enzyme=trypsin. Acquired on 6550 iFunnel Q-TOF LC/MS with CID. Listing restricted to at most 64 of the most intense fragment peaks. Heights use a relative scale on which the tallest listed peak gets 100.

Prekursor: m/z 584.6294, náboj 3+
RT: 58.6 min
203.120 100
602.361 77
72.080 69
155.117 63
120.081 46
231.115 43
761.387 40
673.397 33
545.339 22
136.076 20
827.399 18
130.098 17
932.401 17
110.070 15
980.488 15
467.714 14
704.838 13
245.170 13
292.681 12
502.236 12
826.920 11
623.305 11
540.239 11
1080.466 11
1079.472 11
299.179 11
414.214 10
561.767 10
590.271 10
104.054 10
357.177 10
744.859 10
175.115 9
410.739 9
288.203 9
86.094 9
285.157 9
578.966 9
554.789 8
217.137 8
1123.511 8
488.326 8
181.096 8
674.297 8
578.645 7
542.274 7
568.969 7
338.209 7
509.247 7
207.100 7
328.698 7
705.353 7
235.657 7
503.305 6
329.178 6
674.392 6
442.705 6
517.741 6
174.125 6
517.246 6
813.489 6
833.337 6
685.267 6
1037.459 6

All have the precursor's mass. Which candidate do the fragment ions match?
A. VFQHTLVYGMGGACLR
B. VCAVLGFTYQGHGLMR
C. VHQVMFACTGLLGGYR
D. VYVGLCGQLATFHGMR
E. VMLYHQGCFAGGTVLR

Answer: E

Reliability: 99%
What each peak is: 72.08 is immonium V, 86.09 is immonium L/I, 104.05 is immonium M, 110.07 is immonium H, 120.08 is immonium F, 136.08 is immonium Y, 203.12 is a(2), 231.12 is b(2), 235.66 is y(4)-H2O++, 288.20 is y(2), 292.68 is y(6)-H2O++, 410.74 is y(8)++, 414.21 is LYH internal, 488.33 is y(4), 540.24 is b(9)++, 542.27 is LYHQ internal, 545.34 is y(5), 554.79 is y(11)++, 602.36 is y(6), 623.31 is y(12)++, 673.40 is y(7), 674.30 is b(13)-H2O++, 704.84 is y(13)++, 761.39 is y(14)++, 826.92 is y(15)++, 932.40 is b(8), 980.49 is y(10), 1079.47 is b(9)